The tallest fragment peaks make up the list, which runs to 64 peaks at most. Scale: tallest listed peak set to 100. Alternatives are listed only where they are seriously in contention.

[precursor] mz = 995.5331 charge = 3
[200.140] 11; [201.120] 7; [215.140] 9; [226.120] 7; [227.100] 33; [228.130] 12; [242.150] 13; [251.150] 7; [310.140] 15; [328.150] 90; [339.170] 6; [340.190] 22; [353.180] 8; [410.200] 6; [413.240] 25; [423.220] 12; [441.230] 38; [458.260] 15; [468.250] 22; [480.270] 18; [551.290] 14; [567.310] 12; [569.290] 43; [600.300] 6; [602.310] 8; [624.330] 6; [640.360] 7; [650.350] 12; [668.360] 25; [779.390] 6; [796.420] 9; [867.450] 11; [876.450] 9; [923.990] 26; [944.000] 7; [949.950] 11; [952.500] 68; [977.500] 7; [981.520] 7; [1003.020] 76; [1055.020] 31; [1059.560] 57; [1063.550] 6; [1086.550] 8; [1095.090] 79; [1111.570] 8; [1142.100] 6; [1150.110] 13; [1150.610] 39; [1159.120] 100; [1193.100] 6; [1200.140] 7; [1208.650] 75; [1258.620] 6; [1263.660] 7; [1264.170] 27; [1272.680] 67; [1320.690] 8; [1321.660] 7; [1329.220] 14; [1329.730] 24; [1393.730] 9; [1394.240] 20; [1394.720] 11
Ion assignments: {"480.270": "y4", "923.990": "y16++", "952.500": "y17++ +G", "1003.020": "y18++ +T", "1059.560": "y19++ +L", "1095.090": "y20++ +A", "1159.120": "y21++ +Q", "1208.650": "y22++ +V", "1272.680": "y23++ +Q", "1329.220": "y24++ +I", "1393.730": "y25++ +E", "328.150": "b3 +TPE", "441.230": "b4 +I", "569.290": "b5 +Q", "668.360": "b6 +V", "796.420": "b7 +Q", "867.450": "b8 +A", "977.500": "y8-NH3", "1320.690": "y11-NH3", "944.000": "y17-NH3++", "1086.550": "y20-NH3++", "1150.110": "y21-H2O++", "1150.610": "y21-NH3++", "1200.140": "y22-NH3++", "1263.660": "y23-H2O++", "1264.170": "y23-NH3++", "310.140": "b3-H2O", "423.220": "b4-H2O", "551.290": "b5-H2O", "650.350": "b6-H2O", "779.390": "b7-NH3", "413.240": "a4", "215.140": "internal LT", "242.150": "internal IQ", "567.310": "internal PEIQV", "1329.730": "y24++ M+1", "1394.240": "y25++ M+1"}
Rank 1: TPEIQVQALTGPNQGITEILMNRPHAR (90%)
Monoisotopic mass: 2983.5662 Da
Precursor error: +3.8 ppm
Protein match: Enoyl Coenzyme A hydratase domain containing 2 (Predicted), isoform CRA_a (Echdc2, A6JYU2)
Protein positions: 31-57
Species: Rattus norvegicus

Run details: Sample source (organism): Rattus norvegicus. Digested with trypsin. The peptides were measured on Q Exactive HF-X.